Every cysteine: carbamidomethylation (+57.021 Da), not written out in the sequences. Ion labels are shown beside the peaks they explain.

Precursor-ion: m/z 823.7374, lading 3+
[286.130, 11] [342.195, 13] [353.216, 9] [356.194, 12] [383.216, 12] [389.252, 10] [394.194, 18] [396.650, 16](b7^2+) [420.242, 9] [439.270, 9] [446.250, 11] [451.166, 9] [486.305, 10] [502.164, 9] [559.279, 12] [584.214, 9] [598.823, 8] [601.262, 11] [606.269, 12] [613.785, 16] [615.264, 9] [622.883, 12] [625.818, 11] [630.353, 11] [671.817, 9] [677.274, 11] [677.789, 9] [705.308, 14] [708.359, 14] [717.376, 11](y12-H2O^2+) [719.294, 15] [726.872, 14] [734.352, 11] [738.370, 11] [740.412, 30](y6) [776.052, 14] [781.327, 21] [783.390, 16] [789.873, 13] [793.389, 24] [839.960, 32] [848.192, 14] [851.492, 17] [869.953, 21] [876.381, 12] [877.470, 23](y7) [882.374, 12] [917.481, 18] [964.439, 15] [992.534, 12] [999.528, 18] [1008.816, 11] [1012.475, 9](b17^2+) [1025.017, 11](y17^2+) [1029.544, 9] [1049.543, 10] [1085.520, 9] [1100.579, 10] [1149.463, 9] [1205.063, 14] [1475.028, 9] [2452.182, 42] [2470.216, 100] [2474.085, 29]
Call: AGEYM(+15.99)SHLLEQGFLHFFVTAR, 90%
Chemical formula: C114H165N29O31S
Theoretical neutral mass: 2468.1947 Da
Explained intensity: 10%
Backbone bonds with an ion: 5 of 20
Protein's organism: Mus musculus
Stretches of unproven order: A1-Y4, M5-H7, L8-L14, V18-R21

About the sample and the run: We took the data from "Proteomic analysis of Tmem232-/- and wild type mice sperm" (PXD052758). This one is from Mus musculus. Protein digestion was performed with trypsin. The experiment used timsTOF Pro as its mass spectrometer. Multiply charged fragments may be listed at their singly charged m/z, since the data were charge-deconvoluted.